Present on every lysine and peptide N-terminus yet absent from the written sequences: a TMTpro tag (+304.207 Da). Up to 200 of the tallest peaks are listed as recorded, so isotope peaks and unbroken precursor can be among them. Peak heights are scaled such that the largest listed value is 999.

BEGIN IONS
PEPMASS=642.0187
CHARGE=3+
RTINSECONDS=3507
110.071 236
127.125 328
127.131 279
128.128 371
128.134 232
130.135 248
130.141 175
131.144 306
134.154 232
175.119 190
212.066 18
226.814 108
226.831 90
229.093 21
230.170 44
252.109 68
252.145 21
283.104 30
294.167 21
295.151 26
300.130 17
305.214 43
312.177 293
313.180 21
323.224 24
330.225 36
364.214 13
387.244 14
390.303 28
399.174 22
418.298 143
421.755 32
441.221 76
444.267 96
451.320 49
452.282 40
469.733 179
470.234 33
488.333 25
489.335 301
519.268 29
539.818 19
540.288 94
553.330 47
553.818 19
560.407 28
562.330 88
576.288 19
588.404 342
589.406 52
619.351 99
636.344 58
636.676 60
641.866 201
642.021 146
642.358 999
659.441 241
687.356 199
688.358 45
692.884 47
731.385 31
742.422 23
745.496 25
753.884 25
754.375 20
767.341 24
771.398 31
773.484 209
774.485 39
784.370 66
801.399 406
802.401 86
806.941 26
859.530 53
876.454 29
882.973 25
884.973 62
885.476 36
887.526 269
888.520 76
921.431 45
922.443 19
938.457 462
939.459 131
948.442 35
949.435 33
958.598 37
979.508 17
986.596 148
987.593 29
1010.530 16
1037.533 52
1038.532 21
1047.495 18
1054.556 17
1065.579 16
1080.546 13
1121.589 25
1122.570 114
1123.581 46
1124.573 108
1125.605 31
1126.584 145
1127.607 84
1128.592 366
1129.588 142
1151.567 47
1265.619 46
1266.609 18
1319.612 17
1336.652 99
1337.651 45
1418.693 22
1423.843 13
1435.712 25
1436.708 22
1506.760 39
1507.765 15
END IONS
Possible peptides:
  LAVANNVHNFVEHR - almost certain, 99%
Mods: only the fixed ones; Formula: C79[13C]7H135N25[15N]2O23; Calculated monoisotopic mass: 1923.0400 Da; Bond coverage: 13 of 13; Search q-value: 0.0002; Observed mass: 1923.034 Da; Order not shown by the fragments: none
What each peak is: immonium H at 110.071; reporter at 127.125; reporter at 127.131; reporter at 128.128; reporter at 128.134; reporter at 130.135; reporter at 130.141; reporter at 131.144; reporter at 134.154; y1 at 175.119; int NN at 229.093; int HN at 252.109; y2-H2O at 294.167; y2-NH3 at 295.151; int ANN at 300.130; cleaved tag at 305.214; y2 at 312.177; y2 M+1 at 313.180; a1 at 390.303; b1 at 418.298; y3 at 441.221; y7²⁺ at 469.733; y7²⁺ M+1 at 470.234; b2 at 489.335; y8²⁺ at 519.268; y4 at 540.288; b8-H2O²⁺ at 553.330; b8-NH3²⁺ at 553.818; a3 at 560.407; b8²⁺ at 562.330; y9²⁺ at 576.288; b3 at 588.404; b3 M+1 at 589.406; b9²⁺ at 619.351; parent-NH3³⁺ at 636.344; parent-NH3³⁺ M+1 at 636.676; parent³⁺ at 642.021; b4 at 659.441; y5 at 687.356; y5 M+1 at 688.358; b10²⁺ at 692.884; b11²⁺ at 742.422; y13²⁺ at 753.884; b5 at 773.484; b5 M+1 at 774.485; y6-NH3 at 784.370; y6 at 801.399; y6 M+1 at 802.401; b12²⁺ at 806.941; a6 at 859.530; b6 at 887.526; y7-NH3 at 921.431; y7 at 938.457; y7 M+1 at 939.459; a7 at 958.598; b7 at 986.596; b7 M+1 at 987.593; y8 at 1037.533; y8 M+1 at 1038.532; y9 at 1151.567; y10 at 1265.619; y11-NH3 at 1319.612; y11 at 1336.652; y11 M+1 at 1337.651; y12-NH3 at 1418.693; y12 at 1435.712; y12 M+1 at 1436.708; y13 at 1506.760; y13 M+1 at 1507.765

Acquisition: Proteins were cut into peptides with trypsin. The spectra were recorded on Orbitrap Fusion Lumos.